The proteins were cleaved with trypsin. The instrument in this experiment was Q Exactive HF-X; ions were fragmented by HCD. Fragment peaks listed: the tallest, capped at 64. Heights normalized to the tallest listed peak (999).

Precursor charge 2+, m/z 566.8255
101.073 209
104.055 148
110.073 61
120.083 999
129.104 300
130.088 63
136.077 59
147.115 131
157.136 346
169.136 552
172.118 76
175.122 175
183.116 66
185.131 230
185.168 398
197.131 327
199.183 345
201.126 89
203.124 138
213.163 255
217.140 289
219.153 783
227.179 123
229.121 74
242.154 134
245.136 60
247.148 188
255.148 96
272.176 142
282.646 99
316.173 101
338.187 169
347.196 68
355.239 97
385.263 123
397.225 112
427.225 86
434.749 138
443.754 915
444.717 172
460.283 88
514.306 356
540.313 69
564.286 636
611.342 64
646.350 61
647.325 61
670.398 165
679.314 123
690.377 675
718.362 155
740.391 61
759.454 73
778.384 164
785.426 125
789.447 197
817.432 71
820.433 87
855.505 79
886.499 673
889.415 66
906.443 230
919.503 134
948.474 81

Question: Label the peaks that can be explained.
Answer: 147.115: y(1) +K; 347.196: y(3) +AE; 460.283: y(4) +L; 690.377: y(6) +TE; 789.447: y(7) +V; 886.499: y(8) +P; 443.754: y(8)^2+; 247.148: b(2) +FV; 129.104: y(1)-H2O; 130.088: y(1)-NH3; 434.749: y(8)-H2O^2+; 219.153: a(2); 427.225: internal-PVTE; 540.313: internal-PVTEL; 120.083: imm F

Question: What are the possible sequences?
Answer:
- FVPVTELAEK	99%
Probably mixed in: AIMVASYHQL/2 at m/z 566.80, with 185.131: b(2); 316.173: b(3); 397.225: y(3); 647.325: y(5); 718.362: y(6); 817.432: y(7); 948.474: y(8)